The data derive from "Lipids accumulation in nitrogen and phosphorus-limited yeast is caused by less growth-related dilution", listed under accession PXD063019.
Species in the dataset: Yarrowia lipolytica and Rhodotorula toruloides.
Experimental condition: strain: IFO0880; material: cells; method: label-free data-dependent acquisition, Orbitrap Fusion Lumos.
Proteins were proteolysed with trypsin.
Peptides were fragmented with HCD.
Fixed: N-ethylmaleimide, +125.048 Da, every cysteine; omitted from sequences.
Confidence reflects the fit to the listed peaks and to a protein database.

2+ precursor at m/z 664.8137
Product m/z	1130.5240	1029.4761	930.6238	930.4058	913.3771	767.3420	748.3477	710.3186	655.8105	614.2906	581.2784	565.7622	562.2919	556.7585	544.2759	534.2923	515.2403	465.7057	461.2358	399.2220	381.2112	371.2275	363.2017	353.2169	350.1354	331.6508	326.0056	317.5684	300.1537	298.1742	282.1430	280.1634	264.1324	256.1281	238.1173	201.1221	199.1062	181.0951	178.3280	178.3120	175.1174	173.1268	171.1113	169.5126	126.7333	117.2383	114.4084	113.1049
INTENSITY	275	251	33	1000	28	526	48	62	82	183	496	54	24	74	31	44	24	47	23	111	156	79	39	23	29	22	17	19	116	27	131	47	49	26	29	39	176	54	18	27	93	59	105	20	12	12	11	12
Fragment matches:
mz,ion
175.1174,y1 +R
581.2784,y5
710.3186,y6 +E
767.3420,y7 +G
930.4058,y8 +Y
465.7057,y8^2
1029.4761,y9 +V
515.2403,y9^2
1130.5240,y10 +T
565.7622,y10^2
614.2906,y11^2 +P
199.1062,b2 +TP
300.1537,b3 +T
399.2220,b4 +V
562.2919,b5 +Y
748.3477,b7 +GE
913.3771,y8-17
556.7585,y10-18^2
181.0951,b2-18
282.1430,b3-18
381.2112,b4-18
544.2759,b5-18
171.1113,a2
371.2275,a4
534.2923,a5
655.8105,prec-18^2
173.1268,int TV-28
201.1221,int TV
280.1634,int PTV-18
298.1742,int PTV
350.1354,int YGE
461.2358,int PTVY
Hits:
1) TPTVYGEPGHDR [99%]
Modified residues: none
Peptide ends: one end was not made by the enzyme
Order taken from the database: P8-D11